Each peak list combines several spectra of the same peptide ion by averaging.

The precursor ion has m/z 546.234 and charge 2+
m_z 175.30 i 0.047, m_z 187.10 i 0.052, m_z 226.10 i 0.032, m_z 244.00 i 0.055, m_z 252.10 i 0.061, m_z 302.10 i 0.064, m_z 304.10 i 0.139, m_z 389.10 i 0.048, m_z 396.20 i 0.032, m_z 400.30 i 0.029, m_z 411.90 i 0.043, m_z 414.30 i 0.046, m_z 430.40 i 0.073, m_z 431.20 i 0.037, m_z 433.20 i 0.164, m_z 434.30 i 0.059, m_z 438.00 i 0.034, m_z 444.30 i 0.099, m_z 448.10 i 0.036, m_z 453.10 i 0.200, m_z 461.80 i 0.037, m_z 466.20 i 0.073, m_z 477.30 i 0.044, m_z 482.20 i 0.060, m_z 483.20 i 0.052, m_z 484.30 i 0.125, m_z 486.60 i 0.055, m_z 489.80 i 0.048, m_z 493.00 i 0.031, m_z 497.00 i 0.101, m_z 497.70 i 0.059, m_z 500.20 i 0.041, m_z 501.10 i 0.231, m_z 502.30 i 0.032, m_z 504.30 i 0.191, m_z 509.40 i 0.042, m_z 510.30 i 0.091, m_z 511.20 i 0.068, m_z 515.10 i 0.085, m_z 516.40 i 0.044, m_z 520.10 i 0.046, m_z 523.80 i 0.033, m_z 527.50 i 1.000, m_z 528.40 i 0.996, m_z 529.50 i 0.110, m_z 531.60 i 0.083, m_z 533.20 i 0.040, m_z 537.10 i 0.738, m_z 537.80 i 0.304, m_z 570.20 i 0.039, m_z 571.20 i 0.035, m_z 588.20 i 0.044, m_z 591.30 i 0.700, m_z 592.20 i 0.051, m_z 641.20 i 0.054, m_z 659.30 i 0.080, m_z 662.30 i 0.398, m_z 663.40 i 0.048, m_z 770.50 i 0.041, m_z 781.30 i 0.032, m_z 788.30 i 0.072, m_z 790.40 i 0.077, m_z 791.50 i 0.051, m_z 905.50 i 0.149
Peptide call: GEDQASAEER, 0.99
Modifications: none
Molecular formula: C41H66N14O21
Calculated mass: 1090.4527 Da
Matched intensity: 46%
Stretches of unproven order: G1-E2, E9-R10
Assignments: 304.10 is y2, 433.20 is y3, 504.30 is y4, 591.30 is y5, 662.30 is y6, 790.40 is y7, 905.50 is y8, 453.10 is y8 2+, 187.10 is b2, 302.10 is b3, 501.10 is b5, 588.20 is b6, 659.30 is b7, 788.30 is b8, 444.30 is y8-H2O 2+, 570.20 is b6-H2O, 641.20 is b7-H2O, 537.10 is parent-H2O 2+, 434.30 is y3 isotope, 502.30 is b5 isotope, 592.20 is y5 isotope, 663.40 is y6 isotope, 791.50 is y7 isotope

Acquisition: Origin (species): Schizosaccharomyces pombe. The experiment used CID for fragmentation. Expect fragment mass errors of up to 0.5 m/z.